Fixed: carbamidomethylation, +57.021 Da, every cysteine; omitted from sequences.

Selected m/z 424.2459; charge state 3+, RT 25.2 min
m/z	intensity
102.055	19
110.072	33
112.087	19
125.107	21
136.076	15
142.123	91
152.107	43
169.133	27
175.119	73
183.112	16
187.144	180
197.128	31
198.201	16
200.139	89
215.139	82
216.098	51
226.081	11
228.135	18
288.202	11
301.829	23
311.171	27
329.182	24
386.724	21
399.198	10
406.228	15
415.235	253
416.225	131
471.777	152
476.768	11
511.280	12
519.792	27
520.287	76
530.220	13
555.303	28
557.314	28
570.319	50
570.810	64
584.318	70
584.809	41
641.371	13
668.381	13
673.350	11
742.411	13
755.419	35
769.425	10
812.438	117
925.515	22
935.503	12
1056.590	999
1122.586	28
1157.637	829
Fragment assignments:
  175.119 y1
  416.225 y4
  386.724 y7²⁺
  415.235 y8²⁺
  471.777 y9²⁺
  1056.590 y10
  1157.637 y11
  215.139 b2
  329.182 b3
  399.198 y4-NH3
  555.303 y5-NH3
  668.381 y6-NH3
  755.419 y7-NH3
  812.438 y8-NH3
  406.228 y8-H2O²⁺
  925.515 y9-NH3
  519.792 y10-H2O²⁺
  520.287 y10-NH3²⁺
  570.319 y11-H2O²⁺
  570.810 y11-NH3²⁺
  197.128 b2-H2O
  311.171 b3-H2O
  187.144 a2
  200.139 int NL-CO
  216.098 int TN
  228.135 int NL
  112.087 Imm-R-NH3
ID: LTNLGSLRPGSR
Reliability: 99%
Modified residues: none | Elemental formula: C53H95N19O17 | From protein: Riboflavin synthase (SMACR_05191, A0A8S8ZVS3) | Protein positions: 79-90 | Protein's organism: Sordaria macrospora

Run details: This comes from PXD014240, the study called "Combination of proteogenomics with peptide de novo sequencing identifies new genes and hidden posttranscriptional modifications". The material is from Sordaria macrospora. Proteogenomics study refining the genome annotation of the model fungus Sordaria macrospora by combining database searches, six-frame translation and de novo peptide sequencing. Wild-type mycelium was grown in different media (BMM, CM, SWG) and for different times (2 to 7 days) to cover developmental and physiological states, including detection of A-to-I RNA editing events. Sample details: strain: R19027 (wild type); genotype: wild type; genome: PRJNA391581; material: mycelium; time: 7 days; medium: BMM liquid medium; method: trypsin digestion, pH 8. Digest: trypsin.